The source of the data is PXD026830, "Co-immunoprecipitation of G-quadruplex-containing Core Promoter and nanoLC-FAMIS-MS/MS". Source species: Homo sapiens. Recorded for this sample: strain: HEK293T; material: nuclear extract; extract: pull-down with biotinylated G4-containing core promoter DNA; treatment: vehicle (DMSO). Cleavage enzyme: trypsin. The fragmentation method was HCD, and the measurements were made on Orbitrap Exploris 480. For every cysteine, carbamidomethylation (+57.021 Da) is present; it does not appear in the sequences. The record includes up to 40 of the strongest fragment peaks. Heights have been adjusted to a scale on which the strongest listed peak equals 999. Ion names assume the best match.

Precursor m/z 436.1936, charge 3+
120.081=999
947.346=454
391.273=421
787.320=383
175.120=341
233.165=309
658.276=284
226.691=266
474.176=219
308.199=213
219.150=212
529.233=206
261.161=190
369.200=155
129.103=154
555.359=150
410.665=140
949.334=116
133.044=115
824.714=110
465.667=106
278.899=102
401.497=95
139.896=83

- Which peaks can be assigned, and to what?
  immonium F = 120.081; immonium C(cam) = 133.044; y1 = 175.120; a2 = 233.165; b2 = 261.161; y3 = 369.200; y7-NH3++ = 465.667; y7++ = 474.176; y4 = 529.233; y5 = 658.276; y6 = 787.320; y7 = 947.346

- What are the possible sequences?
  LFVCEECGHR
Reliability: 99%

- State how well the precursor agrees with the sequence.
  From the calculated m/z, 436.1938, an error of -0.3 ppm follows.

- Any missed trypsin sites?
  Zero missed sites.

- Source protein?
  Zinc finger and BTB domain-containing protein 48 (ZBTB48, P10074), residues 435 to 444.